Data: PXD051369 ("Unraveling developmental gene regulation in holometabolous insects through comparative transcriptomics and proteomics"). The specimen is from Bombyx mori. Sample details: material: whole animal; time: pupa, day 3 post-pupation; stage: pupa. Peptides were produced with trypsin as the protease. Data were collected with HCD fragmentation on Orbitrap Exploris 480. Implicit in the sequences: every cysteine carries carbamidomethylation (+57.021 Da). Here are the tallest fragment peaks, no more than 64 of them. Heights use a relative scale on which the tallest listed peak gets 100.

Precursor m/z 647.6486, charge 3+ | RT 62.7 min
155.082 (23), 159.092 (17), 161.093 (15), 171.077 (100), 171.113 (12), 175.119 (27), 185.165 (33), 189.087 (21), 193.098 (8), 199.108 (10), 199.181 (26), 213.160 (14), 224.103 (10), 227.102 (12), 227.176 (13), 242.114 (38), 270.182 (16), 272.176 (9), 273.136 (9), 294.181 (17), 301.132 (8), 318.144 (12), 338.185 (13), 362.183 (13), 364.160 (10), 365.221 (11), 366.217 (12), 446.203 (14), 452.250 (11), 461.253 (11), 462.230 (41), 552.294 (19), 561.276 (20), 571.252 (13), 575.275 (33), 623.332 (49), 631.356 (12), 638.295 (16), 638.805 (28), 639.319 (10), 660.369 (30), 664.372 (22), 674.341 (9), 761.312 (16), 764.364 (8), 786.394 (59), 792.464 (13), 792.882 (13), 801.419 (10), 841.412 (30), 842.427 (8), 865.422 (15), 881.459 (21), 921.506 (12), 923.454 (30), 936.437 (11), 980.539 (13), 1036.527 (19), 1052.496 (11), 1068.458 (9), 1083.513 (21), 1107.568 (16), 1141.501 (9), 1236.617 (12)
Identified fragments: {"y2": 294.181, "y3": 365.221, "y6": 664.372, "y7": 792.464, "y8": 921.506, "y8²⁺": 461.253, "y9": 1036.527, "y10": 1107.568, "y11": 1236.617, "y13²⁺": 764.364, "y14²⁺": 792.882, "y15²⁺": 841.412, "y15³⁺": 561.276, "b2": 189.087, "y8-H2O²⁺": 452.250, "b2-H2O": 171.077, "b3-H2O": 242.114, "a2": 161.093, "int. PGY": 318.144, "int. PGYQ": 446.203}
Sequence: STAPGYQEAN[+0.9840]EKGLEAFK, 99%
Modified residues: deamidation on N10; Chemical formula: C85H129N21O31; Backbone bonds with an ion: 12 of 17; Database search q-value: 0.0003; Protein: Glutathione S-transferase delta (GST delta, Q60GK5); Order taken from the database: S1-T2, Y6-Q7, G13-E15, F17-K18